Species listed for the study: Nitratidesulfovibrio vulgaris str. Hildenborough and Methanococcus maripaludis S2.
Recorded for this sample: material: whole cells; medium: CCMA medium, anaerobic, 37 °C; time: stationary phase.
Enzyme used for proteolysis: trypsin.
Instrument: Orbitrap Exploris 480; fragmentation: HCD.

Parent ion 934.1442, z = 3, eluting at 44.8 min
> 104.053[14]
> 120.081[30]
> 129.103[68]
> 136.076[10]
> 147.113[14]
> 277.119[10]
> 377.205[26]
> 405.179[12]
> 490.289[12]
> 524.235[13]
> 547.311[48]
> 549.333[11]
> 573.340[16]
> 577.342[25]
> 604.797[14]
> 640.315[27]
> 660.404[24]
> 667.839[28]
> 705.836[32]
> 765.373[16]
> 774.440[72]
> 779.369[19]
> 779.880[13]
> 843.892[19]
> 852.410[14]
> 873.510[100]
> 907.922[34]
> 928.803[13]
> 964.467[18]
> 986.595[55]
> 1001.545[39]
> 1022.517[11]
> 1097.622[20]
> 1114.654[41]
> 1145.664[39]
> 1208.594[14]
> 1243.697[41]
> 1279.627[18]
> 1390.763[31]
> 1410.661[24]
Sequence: KFSTISKDDADAMFEQLVNLGLTEK
Conf.: 99%
Modified residues: none
Chemical formula: C123H198N30O42S
Calculated mass: 2799.4001 Da
Precursor mass error: +3.8 ppm
Protein: DNA-directed RNA polymerase subunit Rpo4 (rpoF, Q6M126)
Protein's organism: Methanococcus maripaludis
Measured neutral mass: 2799.411 Da
Marked peaks: 873.510 y8; 774.440 y7; 129.103 y1-H2O; 986.595 y9; 547.311 y5; 1243.697 y11; 1114.654 y10; 907.922 b16^2; 705.836 b13^2; 1390.763 y12; 120.081 Imm-F; 640.315 b12^2; 377.205 y3; 577.342 b5; 1410.661 b13; 1097.622 y10-NH3; 843.892 b15^2; 779.369 b14^2; 1279.627 b12; 964.467 b17^2; 1208.594 b11; 147.113 y1; 104.053 Imm-M; 604.797 b11^2; 405.179 internal FEQ; 490.289 y4; 1022.517 b9; 277.119 internal FE